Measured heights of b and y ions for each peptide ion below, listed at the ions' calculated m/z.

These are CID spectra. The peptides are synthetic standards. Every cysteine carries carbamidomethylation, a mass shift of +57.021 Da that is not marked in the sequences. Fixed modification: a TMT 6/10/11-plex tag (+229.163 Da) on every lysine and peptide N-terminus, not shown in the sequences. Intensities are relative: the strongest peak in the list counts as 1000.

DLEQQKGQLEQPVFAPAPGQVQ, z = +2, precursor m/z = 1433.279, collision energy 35
458.281;20 [b2]
528.278;440 [y5]
587.324;20 [b3]
599.315;30 [y6]
696.367;520 [y7]
715.382;30 [b4]
767.405;260 [y8]
843.441;40 [b5]
878.486;350 [b11²⁺]
914.473;80 [y9]
927.012;130 [b12²⁺]
976.546;250 [b13²⁺]
1050.080;260 [b14²⁺]
1085.599;630 [b15²⁺]
1110.594;280 [y11]
1134.125;30 [b16²⁺]
1140.121;20 [y19²⁺]
1169.644;700 [b17²⁺]
1200.699;130 [b6]
1204.642;70 [y20²⁺]
1238.653;110 [y12]
1246.681;40 [b19²⁺]
1257.720;60 [b7]
1261.184;60 [y21²⁺]
1310.710;200 [b20²⁺]
1360.245;550 [b21²⁺]
1367.695;50 [y13]
1385.779;250 [b8]
1480.779;20 [y14]
1498.863;170 [b9]
1608.838;60 [y15]
1627.906;500 [b10]
1665.859;60 [y16]
1755.964;1000 [b11]
1853.017;10 [b12]
1952.085;350 [b13]

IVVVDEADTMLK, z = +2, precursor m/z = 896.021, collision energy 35
343.254;410 [b1]
376.276;330 [y1]
442.323;590 [b2]
489.360;290 [y2]
541.391;640 [b3]
620.400;170 [y3]
640.460;430 [b4]
721.448;1000 [y4]
755.486;960 [b5]
836.475;250 [y5]
884.529;230 [b6]
907.512;260 [y6]
955.566;170 [b7]
1036.555;790 [y7]
1070.593;670 [b8]
1151.582;590 [y8]
1171.641;130 [b9]
1250.650;610 [y9]
1302.681;140 [b10]
1349.718;480 [y10]
1415.765;190 [b11]
1448.787;560 [y11]

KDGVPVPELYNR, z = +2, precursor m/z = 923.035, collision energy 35
445.740;20 [y7²⁺]
527.837;20 [b6²⁺]
565.309;190 [y4]
587.428;130 [b1]
629.825;10 [y11²⁺]
640.884;50 [b8²⁺]
694.352;10 [y5]
697.426;20 [b9²⁺]
702.455;960 [b2]
759.477;70 [b3]
778.958;20 [b10²⁺]
791.405;180 [y6]
835.980;70 [b11²⁺]
858.545;350 [b4]
890.473;460 [y7]
955.598;60 [b5]
987.526;380 [y8]
1054.666;240 [b6]
1086.594;10 [y9]
1143.616;1000 [y10]
1151.719;10 [b7]
1258.643;180 [y11]
1280.761;210 [b8]
1393.846;20 [b9]
1556.909;20 [b10]
1670.952;120 [b11]

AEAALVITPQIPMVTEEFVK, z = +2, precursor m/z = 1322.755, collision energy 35
376.276;20 [y1]
430.250;100 [b2]
475.344;20 [y2]
501.287;180 [b3]
572.324;360 [b4]
622.413;40 [y3]
685.408;590 [b5]
751.455;50 [y4]
784.477;780 [b6]
880.498;30 [y5]
897.561;570 [b7]
931.021;10 [y14²⁺]
980.555;170 [y15²⁺]
981.545;130 [y6]
998.608;530 [b8]
1072.616;20 [y17²⁺]
1080.614;40 [y7]
1095.661;20 [b9]
1172.655;30 [y19²⁺]
1211.654;20 [y8]
1223.720;40 [b10]
1308.707;210 [y9]
1336.804;40 [b11]
1421.791;80 [y10]
1549.850;40 [y11]
1646.902;1000 [y12]
1663.965;20 [b14]
1747.950;410 [y13]
1861.034;270 [y14]
1960.103;100 [y15]